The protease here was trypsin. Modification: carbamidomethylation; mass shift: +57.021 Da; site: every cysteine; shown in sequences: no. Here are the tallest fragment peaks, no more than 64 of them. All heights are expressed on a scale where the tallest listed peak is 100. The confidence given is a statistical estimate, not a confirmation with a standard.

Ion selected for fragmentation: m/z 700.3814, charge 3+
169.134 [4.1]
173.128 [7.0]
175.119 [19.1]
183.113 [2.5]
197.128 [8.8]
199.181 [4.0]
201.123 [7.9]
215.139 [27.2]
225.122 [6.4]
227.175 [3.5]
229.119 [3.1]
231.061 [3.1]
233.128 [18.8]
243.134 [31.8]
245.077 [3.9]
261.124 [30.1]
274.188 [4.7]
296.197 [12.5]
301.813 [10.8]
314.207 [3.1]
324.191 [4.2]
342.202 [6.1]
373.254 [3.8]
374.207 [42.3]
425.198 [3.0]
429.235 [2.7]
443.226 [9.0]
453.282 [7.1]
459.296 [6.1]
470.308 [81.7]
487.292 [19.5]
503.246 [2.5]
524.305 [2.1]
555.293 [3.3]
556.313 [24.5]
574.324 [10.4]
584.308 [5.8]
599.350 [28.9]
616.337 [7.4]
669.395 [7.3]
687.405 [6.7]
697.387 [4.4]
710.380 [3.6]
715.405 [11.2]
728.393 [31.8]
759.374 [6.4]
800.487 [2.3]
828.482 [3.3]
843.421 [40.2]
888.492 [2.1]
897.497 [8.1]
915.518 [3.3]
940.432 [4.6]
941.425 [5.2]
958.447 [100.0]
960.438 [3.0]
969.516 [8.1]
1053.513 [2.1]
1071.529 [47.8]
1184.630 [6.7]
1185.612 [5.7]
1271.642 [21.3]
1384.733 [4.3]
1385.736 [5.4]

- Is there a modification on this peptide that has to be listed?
  No modification to report.

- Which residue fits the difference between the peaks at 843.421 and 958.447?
  The spacing comes out at 115.026. That corresponds to aspartate (D), residue mass 115.027.

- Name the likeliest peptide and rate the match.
  ELVPYLISLLDDEEPVVR
Confidence: 0.99
Close rivals: -

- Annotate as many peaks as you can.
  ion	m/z
y8	958.447
y4	470.308
y9	1071.529
internal-PYL	374.207
y7	843.421
b2	243.134
y6	728.393
internal-PY	261.124
y5	599.350
a2	215.139
y11	1271.642
internal-PYLI	487.292
y1	175.119
internal-PY-CO	233.128
internal-PVV	296.197
b6	715.405
internal-PYLIS	574.324
internal-VP	197.128
internal-IS	201.123
y4-NH3	453.282
internal-IS-CO	173.128
a6	687.405
b2-H2O	225.122
b3	342.202
b5-H2O	584.308
y12+i	1385.736
y8-NH3	941.425
y2	274.188
y8-H2O	940.432
b6-H2O	697.387
y12	1384.733
b3-H2O	324.191
internal-VP-CO	169.134
internal-LI-CO	199.181
internal-DE	245.077
y3	373.254
y6-H2O	710.380
internal-LI	227.175
b8	915.518
b7	828.482
internal-LD	229.119
internal-DD	231.061
a3	314.207
internal-SLLD	429.235
internal-IS-H2O	183.113
a7	800.487
y9-H2O	1053.513

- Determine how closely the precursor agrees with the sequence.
  From the calculated m/z, 700.3805, an error of +1.2 ppm follows.